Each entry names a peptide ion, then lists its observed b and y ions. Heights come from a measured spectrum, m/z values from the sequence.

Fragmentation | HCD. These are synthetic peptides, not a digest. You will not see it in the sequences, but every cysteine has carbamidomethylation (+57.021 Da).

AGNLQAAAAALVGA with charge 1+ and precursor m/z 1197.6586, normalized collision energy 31
243.109, 27 b(3)
356.193, 60 b(4)
484.251, 41 b(5)
555.289, 44 b(6)
626.326, 44 b(7)
697.363, 70 b(8)
768.400, 82 b(9)
839.437, 100 b(10)
952.521, 35 b(11)

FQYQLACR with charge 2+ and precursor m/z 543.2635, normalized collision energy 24
175.119, 4 y(1)
276.134, 64 b(2)
335.150, 6 y(2)
405.700, 4 y(6)++
406.187, 15 y(3)
439.198, 6 b(3)
469.729, 6 y(7)++
519.271, 18 y(4)
567.256, 3 b(4)
647.329, 23 y(5)
680.340, 2 b(5)
810.393, 100 y(6)
938.451, 3 y(7)

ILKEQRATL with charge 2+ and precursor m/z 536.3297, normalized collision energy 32
132.102, 3 y(1)
227.175, 11 b(2)
233.150, 3 y(2)
423.246, 82 y(7)++
460.288, 3 y(4)
470.782, 7 b(8)++
479.788, 40 y(8)++
484.313, 5 b(4)
588.346, 31 y(5)
717.389, 71 y(6)
845.484, 100 y(7)
958.568, 18 y(8)